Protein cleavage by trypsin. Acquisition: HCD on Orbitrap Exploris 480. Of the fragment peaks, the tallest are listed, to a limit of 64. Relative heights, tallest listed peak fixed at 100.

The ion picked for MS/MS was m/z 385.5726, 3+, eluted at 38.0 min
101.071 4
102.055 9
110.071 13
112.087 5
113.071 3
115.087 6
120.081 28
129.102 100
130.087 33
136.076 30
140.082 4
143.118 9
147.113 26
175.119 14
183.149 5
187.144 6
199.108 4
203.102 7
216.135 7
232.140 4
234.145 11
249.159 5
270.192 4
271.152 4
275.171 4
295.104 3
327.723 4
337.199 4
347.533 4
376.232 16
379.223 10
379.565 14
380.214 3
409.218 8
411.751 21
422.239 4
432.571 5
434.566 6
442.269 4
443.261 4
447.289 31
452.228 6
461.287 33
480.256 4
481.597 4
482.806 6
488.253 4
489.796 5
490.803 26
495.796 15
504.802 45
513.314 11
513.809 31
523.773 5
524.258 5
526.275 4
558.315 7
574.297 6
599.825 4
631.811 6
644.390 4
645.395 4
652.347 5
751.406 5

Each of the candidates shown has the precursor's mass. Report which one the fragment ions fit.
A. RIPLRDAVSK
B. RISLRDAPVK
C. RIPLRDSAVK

The answer is A. Ion matches (b and y): 8 for A, 4 for B and 5 for C.

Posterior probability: 99%
Fragment annotation: 112.09 [imm(R-NH3)] | 129.10 [y1-H2O] | 130.09 [y1-NH3] | 147.11 [y1] | 175.12 [b3-H2O^2+] | 216.14 [y2-H2O] | 234.15 [y2] | 270.19 [b2] | 376.23 [b6^2+] | 379.57 [prec-H2O^3+] | 411.75 [b7^2+] | 443.26 [y8^2+] | 461.29 [b8^2+] | 490.80 [y9-H2O^2+] | 495.80 [b9-H2O^2+] | 504.80 [b9^2+]